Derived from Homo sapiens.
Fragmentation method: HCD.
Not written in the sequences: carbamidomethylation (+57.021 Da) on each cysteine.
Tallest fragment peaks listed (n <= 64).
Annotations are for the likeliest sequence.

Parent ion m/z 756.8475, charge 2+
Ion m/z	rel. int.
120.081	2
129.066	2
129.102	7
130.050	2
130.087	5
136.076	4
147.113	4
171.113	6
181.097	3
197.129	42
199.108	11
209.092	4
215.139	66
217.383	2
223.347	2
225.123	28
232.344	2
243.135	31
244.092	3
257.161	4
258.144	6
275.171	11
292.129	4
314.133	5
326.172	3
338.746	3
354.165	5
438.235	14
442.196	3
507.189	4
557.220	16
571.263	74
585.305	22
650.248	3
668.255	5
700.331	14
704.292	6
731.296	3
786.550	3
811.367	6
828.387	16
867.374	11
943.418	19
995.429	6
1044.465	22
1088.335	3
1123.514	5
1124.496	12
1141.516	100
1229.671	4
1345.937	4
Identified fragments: 120.081 immonium F, 129.102 y1-H2O, 130.087 y1-NH3, 136.076 immonium Y, 147.113 y1, 171.113 internal PT-CO, 181.097 internal PT-H2O, 199.108 internal PT, 215.139 a2, 225.123 b2-H2O, 243.135 b2, 244.092 internal DQ, 257.161 y2-H2O, 258.144 y2-NH3, 275.171 y2, 292.129 internal YQ, 314.133 internal PTD, 354.165 b3-H2O, 438.235 y3, 442.196 internal PTDQ, 557.220 internal PTDQD, 571.263 y9 2+, 585.305 y4, 700.331 y5, 704.292 internal PTDQDF, 811.367 y6-NH3, 828.387 y6, 943.418 y7, 1044.465 y8, 1123.514 y9-H2O, 1124.496 y9-NH3, 1141.516 y9
Ranked matches:
- ELEPTDQDFYQK, probability 99%
PTMs: none
Elemental formula: C67H97N15O25
Theoretical neutral mass: 1511.6780 Da
Matched intensity: 83%
Organism: Homo sapiens
Order not shown by the fragments: E1-L2